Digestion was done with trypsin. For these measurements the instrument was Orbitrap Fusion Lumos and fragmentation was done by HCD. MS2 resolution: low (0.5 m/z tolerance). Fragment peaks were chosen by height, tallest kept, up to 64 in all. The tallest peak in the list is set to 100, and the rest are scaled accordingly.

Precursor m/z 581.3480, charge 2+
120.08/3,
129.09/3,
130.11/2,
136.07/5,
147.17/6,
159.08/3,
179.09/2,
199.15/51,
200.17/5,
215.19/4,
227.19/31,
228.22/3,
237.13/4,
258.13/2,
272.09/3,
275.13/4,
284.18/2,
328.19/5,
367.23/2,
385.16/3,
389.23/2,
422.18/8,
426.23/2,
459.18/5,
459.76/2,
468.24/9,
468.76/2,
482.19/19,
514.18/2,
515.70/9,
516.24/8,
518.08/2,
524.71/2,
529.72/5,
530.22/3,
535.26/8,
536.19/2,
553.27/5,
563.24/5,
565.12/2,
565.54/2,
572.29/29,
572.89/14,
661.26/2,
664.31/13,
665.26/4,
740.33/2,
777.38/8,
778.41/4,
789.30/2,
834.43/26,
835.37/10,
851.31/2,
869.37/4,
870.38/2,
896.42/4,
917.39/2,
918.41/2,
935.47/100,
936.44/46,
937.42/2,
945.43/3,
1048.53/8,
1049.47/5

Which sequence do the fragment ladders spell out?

Precursor: m/z 581.3480; charge: 2+; neutral mass: 1160.681 Da.

y ladder (C-terminus first), start = water + proton (19.018):
y1 147.17: +128.15 = K/Q
y2 275.13: +127.96 = K/Q
y3 422.18: +147.05 = F
y4 535.26: +113.08 = L/I
y5 664.31: +129.05 = E
y6 777.38: +113.07 = L/I
y7 834.43: +57.05 = G
y8 935.47: +101.04 = T
y9 1048.53: +113.06 = L/I
Subtract the last y ion from the whole peptide (MH+): 113.16 = L/I

b ions in order from the N-terminus, measured from a proton (1.007):
b2 227.19: +226.18 = tentatively E + P, or L/I + L/I, order unknown
b3 328.19: +101.00 = T
b4 385.16: +56.97 = G
b ion 740.33: +355.17 = a gap (residues unknown)
(MH+ - H2O) less the final b ion: 403.35 = a gap (residues unknown)

We match the spectrum to LLTGLELFQK, calculated mass 1160.681 Da. These steps cannot tell L from I or K from Q.

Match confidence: 99%
Fragment annotation:
120.08 → Imm-F
129.09 → y1-H2O
147.17 → y1
199.15 → a2
227.19 → b2
258.13 → y2-NH3
275.13 → y2
328.19 → b3
367.23 → b4-H2O
385.16 → b4
389.23 → y6++
422.18 → y3
468.24 → y8++
515.70 → y9-H2O++
535.26 → y4
536.19 → y4 13C
572.29 → parent-H2O++
664.31 → y5
665.26 → y5 13C
740.33 → b7
777.38 → y6
778.41 → y6 13C
834.43 → y7
835.37 → y7 13C
869.37 → b8-H2O
870.38 → b8-H2O 13C
918.41 → y8-NH3
935.47 → y8
936.44 → y8 13C
1048.53 → y9
1049.47 → y9 13C